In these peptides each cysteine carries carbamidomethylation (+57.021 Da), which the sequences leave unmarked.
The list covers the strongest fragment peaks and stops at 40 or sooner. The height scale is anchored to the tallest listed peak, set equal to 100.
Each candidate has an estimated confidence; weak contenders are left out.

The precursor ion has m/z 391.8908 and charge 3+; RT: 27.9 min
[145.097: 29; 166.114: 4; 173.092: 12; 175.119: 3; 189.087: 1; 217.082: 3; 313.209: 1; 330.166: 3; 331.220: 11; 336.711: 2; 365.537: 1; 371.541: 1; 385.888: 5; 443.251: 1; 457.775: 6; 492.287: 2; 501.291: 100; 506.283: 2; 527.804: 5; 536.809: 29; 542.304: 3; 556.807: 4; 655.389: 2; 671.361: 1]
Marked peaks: 175.12 [y1]; 331.22 [y2]; 166.11 [y2²⁺]; 336.71 [y5²⁺]; 457.78 [y7²⁺]; 501.29 [y8²⁺]; 536.81 [y9²⁺]; 173.09 [b2]; 313.21 [y2-H2O]; 542.30 [y4-NH3]; 655.39 [y5-NH3]; 492.29 [y8-H2O²⁺]; 527.80 [y9-H2O²⁺]; 145.10 [a2]; 385.89 [prec-H2O³⁺]; 189.09 [internal-SE-CO]; 217.08 [internal-SE]; 330.17 [internal-SEL]; 443.25 [internal-SELL]
Suggested sequence: TASELLLDRR (confident, 99%)
Precursor mass error: -0.7 ppm | Explained intensity: 96% | Order not shown by the fragments: E4-L5, L6-D8

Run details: Fragment ions were generated by HCD. Source: synthetic peptides.